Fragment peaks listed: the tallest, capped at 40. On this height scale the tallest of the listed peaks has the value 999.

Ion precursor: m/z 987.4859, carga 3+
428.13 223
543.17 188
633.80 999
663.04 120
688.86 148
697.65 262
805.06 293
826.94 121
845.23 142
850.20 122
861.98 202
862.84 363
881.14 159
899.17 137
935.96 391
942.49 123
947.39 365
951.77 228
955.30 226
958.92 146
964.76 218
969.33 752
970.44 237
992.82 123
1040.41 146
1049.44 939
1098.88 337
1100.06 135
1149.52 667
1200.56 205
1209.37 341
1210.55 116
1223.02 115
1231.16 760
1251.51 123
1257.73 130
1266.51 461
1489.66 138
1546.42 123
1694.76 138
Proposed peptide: VDDVAYTVLNFNSQQPNRPTSAPSSPR 0.99
Modifications: none
Formula: C127H198N38O44
Matched intensity: 60%
Cleavages seen: 10 of 26
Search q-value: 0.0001
Neutral mass: 2959.436 Da
Peak identities:
428.13 y4-H2O
543.17 y5
633.80 y12^2+
688.86 y13-H2O^2+
697.65 y13^2+
845.23 y23^3+ or b8-H2O
862.84 y16^2+
935.96 y17^2+
992.82 y18^2+
1049.44 y19^2+
1098.88 y20^2+
1149.52 y21^2+
1200.56 b22-H2O^2+
1209.37 b22^2+
1231.16 y22^2+
1266.51 y12 or y23^2+
1694.76 b15

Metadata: The digestion used trypsin. Instrument: Orbitrap Fusion Lumos (fragmentation by CID). Fragment masses are of low resolution, good to about 0.5 m/z.